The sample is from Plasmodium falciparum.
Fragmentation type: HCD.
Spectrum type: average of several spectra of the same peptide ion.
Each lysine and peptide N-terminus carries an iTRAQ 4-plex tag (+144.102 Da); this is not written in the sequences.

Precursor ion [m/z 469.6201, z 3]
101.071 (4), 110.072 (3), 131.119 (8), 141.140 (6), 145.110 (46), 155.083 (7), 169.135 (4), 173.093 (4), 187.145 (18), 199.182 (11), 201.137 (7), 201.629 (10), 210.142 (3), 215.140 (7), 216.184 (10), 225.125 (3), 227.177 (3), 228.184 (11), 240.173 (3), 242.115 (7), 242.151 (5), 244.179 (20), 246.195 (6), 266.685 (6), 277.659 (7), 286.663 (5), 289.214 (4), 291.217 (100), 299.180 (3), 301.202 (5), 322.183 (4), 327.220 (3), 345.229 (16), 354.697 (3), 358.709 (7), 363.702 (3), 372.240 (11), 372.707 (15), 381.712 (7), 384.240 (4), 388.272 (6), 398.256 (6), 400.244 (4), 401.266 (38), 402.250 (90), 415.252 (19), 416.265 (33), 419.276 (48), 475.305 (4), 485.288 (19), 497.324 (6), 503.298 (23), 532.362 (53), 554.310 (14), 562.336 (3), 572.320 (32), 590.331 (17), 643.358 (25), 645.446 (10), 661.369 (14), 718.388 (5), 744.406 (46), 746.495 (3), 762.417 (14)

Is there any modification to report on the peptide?
No modification to report.

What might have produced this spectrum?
{"VTASSATLLQK": "99%"}

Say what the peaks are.
101.071: immonium Q
145.110: tag ion
155.083: internal TA-18
173.093: internal TA
187.145: internal TL-28
199.182: internal LL-28
201.629: y2-17^2+
210.142: y2^2+
215.140: internal TL
216.184: a1
227.177: internal LL
242.151: internal LQ
244.179: b1
266.685: y3^2+
291.217: y1
327.220: b2-18
345.229: b2
388.272: a3
398.256: b3-18
401.266: y2-18
402.250: y2-17
416.265: b3
419.276: y2
475.305: a4
485.288: b4-18
503.298: b4
532.362: y3
562.336: a5
572.320: b5-18
590.331: b5
643.358: b6-18
645.446: y4
661.369: b6
744.406: b7-18
746.495: y5
762.417: b7